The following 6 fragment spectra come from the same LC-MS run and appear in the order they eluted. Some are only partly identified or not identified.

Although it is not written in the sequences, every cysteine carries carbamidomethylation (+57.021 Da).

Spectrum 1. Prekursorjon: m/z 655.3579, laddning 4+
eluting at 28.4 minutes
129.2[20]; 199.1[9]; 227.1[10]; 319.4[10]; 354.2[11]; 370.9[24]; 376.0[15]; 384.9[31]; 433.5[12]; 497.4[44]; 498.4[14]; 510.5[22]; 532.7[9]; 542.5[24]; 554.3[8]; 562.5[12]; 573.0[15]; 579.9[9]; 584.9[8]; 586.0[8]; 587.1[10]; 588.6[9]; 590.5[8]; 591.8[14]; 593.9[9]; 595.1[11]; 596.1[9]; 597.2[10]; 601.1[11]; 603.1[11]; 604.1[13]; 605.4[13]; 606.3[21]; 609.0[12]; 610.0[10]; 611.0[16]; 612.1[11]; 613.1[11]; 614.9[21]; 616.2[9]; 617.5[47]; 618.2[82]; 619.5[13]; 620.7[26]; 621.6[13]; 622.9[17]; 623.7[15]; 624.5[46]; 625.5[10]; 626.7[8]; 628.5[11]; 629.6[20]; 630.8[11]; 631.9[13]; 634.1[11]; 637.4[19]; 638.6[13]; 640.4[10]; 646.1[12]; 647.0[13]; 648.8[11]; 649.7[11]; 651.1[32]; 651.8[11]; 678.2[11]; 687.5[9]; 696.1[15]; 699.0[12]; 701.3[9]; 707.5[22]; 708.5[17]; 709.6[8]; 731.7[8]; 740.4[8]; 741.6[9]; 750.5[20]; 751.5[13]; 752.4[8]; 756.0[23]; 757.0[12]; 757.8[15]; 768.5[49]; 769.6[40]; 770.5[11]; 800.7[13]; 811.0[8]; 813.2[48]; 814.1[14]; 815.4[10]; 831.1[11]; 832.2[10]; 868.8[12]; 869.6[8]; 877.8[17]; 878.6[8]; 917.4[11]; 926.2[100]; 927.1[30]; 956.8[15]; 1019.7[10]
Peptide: KGGHSSTLPESFENKPSKPIPKPR (very high)
Chemical formula: C116H188N34O35
Theoretical neutral mass: 2617.3976 Da
Precursor neutral mass: 2617.402 Da
Interpreted peaks:
926.2	y16++
768.5	b8
813.2	y14++
497.4	y4
651.1	prec-H2O++++
384.9	b8++
707.5	y6
614.9	b12++
877.8	y15++
956.8	b18++
696.1	y12++
498.4	y4 isotope
800.7	b15++
433.5	b9++
1019.7	y9
554.3	b6

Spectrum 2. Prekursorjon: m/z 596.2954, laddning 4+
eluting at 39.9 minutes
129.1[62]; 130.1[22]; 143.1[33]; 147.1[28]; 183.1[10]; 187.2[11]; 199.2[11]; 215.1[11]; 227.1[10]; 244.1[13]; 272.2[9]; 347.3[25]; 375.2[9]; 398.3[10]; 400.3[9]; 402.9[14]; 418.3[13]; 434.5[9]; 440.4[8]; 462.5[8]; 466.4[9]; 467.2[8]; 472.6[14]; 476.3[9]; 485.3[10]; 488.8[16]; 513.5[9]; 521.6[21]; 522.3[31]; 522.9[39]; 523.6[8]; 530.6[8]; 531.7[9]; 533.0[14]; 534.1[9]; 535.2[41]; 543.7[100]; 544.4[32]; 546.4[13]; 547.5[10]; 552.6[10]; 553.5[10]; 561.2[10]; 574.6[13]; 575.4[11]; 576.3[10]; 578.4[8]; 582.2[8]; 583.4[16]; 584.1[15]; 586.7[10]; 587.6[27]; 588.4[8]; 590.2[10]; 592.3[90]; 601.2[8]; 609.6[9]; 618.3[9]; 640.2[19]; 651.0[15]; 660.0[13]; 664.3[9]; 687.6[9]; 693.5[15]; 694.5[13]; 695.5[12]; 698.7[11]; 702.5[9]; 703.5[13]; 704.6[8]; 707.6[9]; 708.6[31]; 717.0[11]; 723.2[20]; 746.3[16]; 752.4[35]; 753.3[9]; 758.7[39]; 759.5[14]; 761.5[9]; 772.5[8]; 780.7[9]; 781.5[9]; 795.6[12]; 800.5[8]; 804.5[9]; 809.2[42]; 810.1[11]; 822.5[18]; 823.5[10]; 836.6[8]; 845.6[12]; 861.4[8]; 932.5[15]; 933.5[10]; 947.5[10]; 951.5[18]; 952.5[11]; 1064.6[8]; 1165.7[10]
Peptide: MSEHAAAPGPGPNGGGGGGAAPVRGPR (low)
Precursor neutral mass: 2381.152 Da
Interpreted peaks:
752.4	y7
723.2	b17++
583.4	y14++
1165.7	y14
398.3	b8++
485.3	y4 or b4
609.6	b13++
753.3	y7 isotope
780.7	b19++
272.2	y2

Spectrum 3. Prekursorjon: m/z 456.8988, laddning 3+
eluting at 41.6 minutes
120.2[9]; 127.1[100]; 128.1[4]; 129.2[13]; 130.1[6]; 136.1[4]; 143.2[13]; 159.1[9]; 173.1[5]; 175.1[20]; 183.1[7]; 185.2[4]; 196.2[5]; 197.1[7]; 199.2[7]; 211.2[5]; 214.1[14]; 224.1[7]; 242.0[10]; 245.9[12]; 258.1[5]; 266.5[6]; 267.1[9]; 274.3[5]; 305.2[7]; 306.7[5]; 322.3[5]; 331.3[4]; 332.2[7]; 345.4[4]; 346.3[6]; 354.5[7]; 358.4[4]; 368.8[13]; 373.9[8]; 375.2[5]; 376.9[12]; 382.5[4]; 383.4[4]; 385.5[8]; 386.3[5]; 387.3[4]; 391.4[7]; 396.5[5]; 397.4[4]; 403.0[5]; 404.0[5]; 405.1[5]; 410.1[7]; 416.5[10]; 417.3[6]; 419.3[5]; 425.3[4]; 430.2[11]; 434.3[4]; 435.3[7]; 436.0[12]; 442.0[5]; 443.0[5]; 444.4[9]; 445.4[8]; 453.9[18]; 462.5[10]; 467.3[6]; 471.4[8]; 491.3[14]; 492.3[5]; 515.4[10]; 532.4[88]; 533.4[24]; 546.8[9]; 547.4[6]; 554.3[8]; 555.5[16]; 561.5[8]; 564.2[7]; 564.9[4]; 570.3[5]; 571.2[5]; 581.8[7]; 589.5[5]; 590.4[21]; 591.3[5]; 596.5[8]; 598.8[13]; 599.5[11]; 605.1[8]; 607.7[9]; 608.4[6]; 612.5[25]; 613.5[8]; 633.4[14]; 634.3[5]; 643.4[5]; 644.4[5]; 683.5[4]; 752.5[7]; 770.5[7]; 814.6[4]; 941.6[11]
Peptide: TSAALSTM[+15.9949]GSAISR (very high)
Chemical formula: C54H97N17O22S
Theoretical neutral mass: 1367.6715 Da
Precursor neutral mass: 1367.675 Da
Interpreted peaks:
590.4	y6
175.1	y1
555.5	y11++
462.5	b10++
515.4	y5-H2O
444.4	b5
591.3	y6 isotope
375.2	y3
331.3	b4

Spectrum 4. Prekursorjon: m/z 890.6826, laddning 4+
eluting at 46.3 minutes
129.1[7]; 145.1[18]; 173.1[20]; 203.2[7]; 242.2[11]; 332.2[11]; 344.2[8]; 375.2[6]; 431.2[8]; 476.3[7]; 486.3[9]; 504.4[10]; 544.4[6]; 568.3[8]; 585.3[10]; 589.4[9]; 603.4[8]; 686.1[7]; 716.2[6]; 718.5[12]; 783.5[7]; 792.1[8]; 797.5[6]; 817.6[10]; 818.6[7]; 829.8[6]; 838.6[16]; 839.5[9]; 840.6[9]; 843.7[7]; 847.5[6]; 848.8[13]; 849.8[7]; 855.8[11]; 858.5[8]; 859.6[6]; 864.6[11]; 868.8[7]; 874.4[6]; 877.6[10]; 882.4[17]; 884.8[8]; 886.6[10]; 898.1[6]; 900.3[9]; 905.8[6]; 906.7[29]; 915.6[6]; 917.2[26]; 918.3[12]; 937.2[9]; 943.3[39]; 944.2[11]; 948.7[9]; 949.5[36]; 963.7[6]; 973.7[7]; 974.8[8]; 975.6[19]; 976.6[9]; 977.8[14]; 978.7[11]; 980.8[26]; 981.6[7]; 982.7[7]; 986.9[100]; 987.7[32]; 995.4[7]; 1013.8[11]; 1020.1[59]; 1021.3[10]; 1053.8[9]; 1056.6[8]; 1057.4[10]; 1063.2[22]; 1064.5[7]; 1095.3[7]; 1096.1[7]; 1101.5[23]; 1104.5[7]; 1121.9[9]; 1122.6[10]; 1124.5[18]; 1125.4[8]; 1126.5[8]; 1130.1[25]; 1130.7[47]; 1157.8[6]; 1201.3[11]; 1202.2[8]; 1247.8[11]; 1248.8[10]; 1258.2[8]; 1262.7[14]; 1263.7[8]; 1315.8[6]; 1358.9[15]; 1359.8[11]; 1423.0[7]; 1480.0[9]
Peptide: ATSDEVLQSDLSAHCIPKETDGTEGTVEIETVK (very high)
Chemical formula: C148H243N39O60S
Theoretical neutral mass: 3558.6883 Da
Precursor neutral mass: 3558.701 Da
Interpreted peaks:
986.9	y27+++
917.2	y17++
1130.1	y31+++
173.1	b2
975.6	y9
145.1	a2
1358.9	y25++
1262.7	y12
718.5	y6
864.6	b16++
1201.3	y22++
242.2	b3-H2O
504.4	b5
585.3	b6-H2O
817.6	y7
976.6	y9 isotope
486.3	b5-H2O
1053.8	y19++
589.4	y5
1263.7	y12 isotope
603.4	y11++ or b6
476.3	y4
129.1	y1-H2O
1104.5	y10
973.7	y18++
1423.0	y26++
818.6	y7 isotope
716.2	b7
375.2	b4

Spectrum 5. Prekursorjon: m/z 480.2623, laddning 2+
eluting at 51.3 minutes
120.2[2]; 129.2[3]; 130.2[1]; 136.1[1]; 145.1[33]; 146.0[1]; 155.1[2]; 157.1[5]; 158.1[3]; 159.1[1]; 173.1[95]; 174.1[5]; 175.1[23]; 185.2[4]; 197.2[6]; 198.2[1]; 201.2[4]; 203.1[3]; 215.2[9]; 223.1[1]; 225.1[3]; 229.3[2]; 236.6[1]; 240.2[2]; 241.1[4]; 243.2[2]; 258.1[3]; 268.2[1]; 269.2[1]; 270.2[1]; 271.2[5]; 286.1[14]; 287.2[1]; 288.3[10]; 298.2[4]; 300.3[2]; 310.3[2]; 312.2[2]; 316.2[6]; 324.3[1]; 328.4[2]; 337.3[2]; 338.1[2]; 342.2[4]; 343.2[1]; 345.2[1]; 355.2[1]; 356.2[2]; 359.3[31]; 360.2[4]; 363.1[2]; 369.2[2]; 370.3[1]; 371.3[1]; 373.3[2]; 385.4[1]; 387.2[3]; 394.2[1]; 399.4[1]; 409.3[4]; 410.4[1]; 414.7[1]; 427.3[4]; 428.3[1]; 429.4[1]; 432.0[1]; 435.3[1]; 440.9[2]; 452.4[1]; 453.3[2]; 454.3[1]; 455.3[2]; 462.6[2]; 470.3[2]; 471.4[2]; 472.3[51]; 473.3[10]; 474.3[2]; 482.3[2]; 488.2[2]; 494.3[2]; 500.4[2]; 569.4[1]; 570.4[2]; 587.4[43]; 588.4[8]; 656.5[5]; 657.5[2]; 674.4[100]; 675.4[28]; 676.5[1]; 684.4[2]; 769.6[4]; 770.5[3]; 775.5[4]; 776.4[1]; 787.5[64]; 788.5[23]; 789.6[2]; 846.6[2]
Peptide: TSPSLTPTR (high)
Chemical formula: C40H70N12O15
Theoretical neutral mass: 958.5084 Da
Precursor neutral mass: 958.510 Da
Interpreted peaks:
674.4	y6
587.4	y5
675.4	y6 isotope
175.1	y1
286.1	b3
588.4	y5 isotope
157.1	y1-H2O
684.4	b7

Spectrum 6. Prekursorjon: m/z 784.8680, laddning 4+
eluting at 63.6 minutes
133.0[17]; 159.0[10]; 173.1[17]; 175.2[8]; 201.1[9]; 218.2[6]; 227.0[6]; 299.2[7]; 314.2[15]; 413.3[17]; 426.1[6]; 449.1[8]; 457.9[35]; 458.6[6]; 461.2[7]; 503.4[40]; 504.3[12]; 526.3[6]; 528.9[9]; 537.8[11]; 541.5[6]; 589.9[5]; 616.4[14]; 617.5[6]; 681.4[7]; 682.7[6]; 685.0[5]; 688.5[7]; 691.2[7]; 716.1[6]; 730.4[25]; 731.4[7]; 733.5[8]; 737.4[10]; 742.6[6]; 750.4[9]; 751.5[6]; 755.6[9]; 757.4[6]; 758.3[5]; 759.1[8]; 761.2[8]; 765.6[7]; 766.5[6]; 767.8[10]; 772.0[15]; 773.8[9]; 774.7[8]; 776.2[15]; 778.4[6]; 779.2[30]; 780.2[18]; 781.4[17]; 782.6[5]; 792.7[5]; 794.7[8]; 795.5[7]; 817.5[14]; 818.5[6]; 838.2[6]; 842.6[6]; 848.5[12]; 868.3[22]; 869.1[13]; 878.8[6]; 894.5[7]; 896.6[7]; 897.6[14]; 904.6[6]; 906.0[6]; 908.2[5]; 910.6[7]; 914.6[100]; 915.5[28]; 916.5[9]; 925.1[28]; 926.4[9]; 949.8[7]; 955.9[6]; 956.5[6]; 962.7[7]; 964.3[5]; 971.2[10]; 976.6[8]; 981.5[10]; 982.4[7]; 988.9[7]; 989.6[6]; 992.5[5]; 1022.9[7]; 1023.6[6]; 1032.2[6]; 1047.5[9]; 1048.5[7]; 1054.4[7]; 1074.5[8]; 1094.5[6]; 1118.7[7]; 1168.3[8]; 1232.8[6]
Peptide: no peptide assigned
Precursor neutral mass: 3135.443 Da

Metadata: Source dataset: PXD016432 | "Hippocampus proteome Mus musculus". Species sampled: Mus musculus. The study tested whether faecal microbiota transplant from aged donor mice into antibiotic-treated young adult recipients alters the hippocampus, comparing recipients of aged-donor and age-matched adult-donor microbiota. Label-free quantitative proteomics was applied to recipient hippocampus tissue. Proteolysis: trypsin. Acquired on Orbitrap Fusion ETD with HCD. Expect fragment mass errors of up to 0.5 m/z.